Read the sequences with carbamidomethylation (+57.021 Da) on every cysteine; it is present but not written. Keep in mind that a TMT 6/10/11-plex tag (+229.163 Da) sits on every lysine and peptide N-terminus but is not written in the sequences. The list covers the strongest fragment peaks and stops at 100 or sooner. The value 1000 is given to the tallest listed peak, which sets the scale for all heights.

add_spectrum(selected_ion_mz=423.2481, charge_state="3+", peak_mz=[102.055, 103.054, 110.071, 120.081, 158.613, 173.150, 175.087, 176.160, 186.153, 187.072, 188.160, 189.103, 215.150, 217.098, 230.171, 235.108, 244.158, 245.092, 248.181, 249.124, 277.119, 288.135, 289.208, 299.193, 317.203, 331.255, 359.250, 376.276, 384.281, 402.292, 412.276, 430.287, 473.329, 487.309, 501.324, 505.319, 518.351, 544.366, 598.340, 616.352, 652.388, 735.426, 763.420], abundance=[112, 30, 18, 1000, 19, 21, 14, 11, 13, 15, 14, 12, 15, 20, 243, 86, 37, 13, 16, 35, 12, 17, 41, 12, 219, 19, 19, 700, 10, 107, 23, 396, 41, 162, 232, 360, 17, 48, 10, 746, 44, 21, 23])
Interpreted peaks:
120.081: Imm-F
616.352: b(4)
376.276: y(1)
430.287: b(2)
505.319: y(2)
230.171: whole tag
501.324: b(3)
317.203: b(1)
487.309: y(2)-H2O
102.055: Imm-E
402.292: a(2)
652.388: y(3)
289.208: a(1)
473.329: a(3)
244.158: y(2)-H2O++
249.124: int. FE-CO
412.276: b(2)-H2O
763.420: b(5)
735.426: a(5)
359.250: y(1)-NH3
187.072: int. AD
277.119: int. FE
598.340: b(4)-H2O
Likeliest peptide: SLADFEK, 0.99
Mods: only the fixed ones | Chemical formula: C52[13C]8H96N10[15N]2O17 | Precursor error: -0.1 ppm | Matched intensity: 92% | From protein: 26S proteasome non-ATPase regulatory subunit 11 (PSMD11, O00231) | Taxon: Homo sapiens | Measured neutral mass: 1266.722 Da | Order not shown by the fragments: none

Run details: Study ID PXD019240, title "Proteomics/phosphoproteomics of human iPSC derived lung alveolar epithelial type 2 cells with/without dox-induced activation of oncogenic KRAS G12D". The biological source of the sample is Homo sapiens. Sample conditions: strain: iPSC line with NKX2-1 GFP and SFTPC tdTomato reporters; material: iPSC-derived alveolar epithelial type 2 cells; genotype: doxycycline-inducible KRAS G12D in AAVS1; extract: whole proteome; tmt mix: doxycycline vs vehicle. Enzyme used for proteolysis: trypsin. Data were collected on Q Exactive HF-X. Fragment m/z values are singly charged equivalents where a charge could be assigned, and as recorded otherwise.